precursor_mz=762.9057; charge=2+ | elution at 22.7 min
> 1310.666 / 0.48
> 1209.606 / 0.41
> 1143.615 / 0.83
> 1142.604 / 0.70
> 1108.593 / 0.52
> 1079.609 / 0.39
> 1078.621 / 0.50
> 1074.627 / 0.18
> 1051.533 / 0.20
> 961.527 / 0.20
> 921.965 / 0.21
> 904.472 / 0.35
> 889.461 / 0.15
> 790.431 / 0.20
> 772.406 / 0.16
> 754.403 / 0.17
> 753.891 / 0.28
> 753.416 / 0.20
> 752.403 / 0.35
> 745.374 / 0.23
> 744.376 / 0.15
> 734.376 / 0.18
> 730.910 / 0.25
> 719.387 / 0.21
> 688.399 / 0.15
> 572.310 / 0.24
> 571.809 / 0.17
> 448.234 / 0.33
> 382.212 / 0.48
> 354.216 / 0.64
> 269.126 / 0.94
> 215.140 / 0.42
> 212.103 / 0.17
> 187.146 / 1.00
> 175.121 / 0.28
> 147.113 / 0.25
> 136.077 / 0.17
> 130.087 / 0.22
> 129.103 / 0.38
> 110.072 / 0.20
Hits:
1. TITTGFNAEQTLTK, confident
Modified residues: none | Chemical formula: C66H109N17O24 | Calculated monoisotopic mass: 1523.7831 Da | Precursor mass error: +9.0 ppm | Intensity explained: 34% | Bond coverage: 7 of 13 | Organism: Acididesulfobacillus acetoxydans | Precursor neutral mass: 1523.797 Da | Order not shown by the fragments: T1-I2, T4-G5, E9-T13
Peaks accounted for: {"y1 +K": 147.113, "y6": 719.387, "y7 +A": 790.431, "y8 +N": 904.472, "y9 +F": 1051.533, "y11 +TG": 1209.606, "y12 +T": 1310.666, "b2 +TI": 215.140, "y1-H2O": 129.103, "y1-NH3": 130.087, "y7-H2O": 772.406, "a2": 187.146, "parent-H2O++": 753.891}

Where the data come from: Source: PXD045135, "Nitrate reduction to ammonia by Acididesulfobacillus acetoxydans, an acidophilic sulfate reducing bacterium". The sample was taken from Acididesulfobacillus acetoxydans. Sample conditions: strain: DSM 29876; material: cells; medium: anoxic basal medium with glycerol and yeast extract; time: mid-exponential phase; treatment: nitrate as electron acceptor (20 mM nitrate). The proteins had been digested by trypsin. Measured on Orbitrap Exploris 480 (HCD).